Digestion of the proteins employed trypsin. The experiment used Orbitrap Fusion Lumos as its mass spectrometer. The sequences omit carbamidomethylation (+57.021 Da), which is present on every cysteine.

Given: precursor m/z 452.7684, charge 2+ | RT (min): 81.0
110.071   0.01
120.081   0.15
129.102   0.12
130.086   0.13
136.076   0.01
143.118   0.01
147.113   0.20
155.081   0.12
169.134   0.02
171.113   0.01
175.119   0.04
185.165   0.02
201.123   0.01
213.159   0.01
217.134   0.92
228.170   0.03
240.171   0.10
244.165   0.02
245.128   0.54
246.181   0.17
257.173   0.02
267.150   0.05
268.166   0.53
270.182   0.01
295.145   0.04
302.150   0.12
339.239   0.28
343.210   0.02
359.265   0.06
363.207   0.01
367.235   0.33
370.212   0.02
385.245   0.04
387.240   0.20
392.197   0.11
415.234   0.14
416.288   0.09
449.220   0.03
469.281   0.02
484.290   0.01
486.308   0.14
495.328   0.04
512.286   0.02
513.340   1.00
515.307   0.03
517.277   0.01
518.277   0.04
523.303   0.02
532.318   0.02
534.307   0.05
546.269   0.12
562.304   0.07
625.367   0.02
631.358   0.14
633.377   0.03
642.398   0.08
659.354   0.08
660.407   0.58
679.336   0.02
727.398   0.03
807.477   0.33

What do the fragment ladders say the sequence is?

Since the precursor at m/z 452.7684 has charge 2+, its neutral mass is 903.522 Da.

Series: y; read from: C-terminus; start: water plus a proton (19.018):
y1 147.113: +128.095 = K
y2 246.181: +99.068 = V
y3 359.265: +113.084 = L/I
y4 416.288: +57.023 = G
y5 513.340: +97.052 = P
y6 660.407: +147.067 = F
y7 807.477: +147.070 = F
Mass difference, last y ion to MH+: 97.05 = P

We read the b series from the N-terminus, starting from a proton (1.007):
b2 245.128: +244.121 = a gap consistent with F + P, or L/I + M
b3 392.197: +147.069 = F
b5 546.269: +154.072 = a gap consistent with G + P
b6 659.354: +113.085 = L/I
What remains between the final b ion and the whole peptide (MH+, less water)? 227.16 = a gap consistent with K + V

The matching sequence is PFFPGLVK, which has a calculated mass of 903.522 Da. Caveat: nothing in these steps tells L from I.

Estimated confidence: confident, 99%
Peak labels:
y5: 513.340
a2: 217.134
y6: 660.407
b2: 245.128
internal-PGL: 268.166
internal-PGLV: 367.235
y7: 807.477
y1: 147.113
y2: 246.181
immonium F: 120.081
internal-FPGL: 415.234
a6: 631.358
y1-NH3: 130.086
internal-PG: 155.081
y1-H2O: 129.102
internal-FPG: 302.150
b5: 546.269
b3: 392.197
y4: 416.288
b6: 659.354
y3: 359.265
internal-FF-CO: 267.150
internal-FF: 295.145
a5: 518.277
internal-FFPG: 449.220
y2-H2O: 228.170
internal-LV-CO: 185.165
y5^2+: 257.173
internal-GLV: 270.182
internal-GL: 171.113
internal-GL-CO: 143.118
internal-LV: 213.159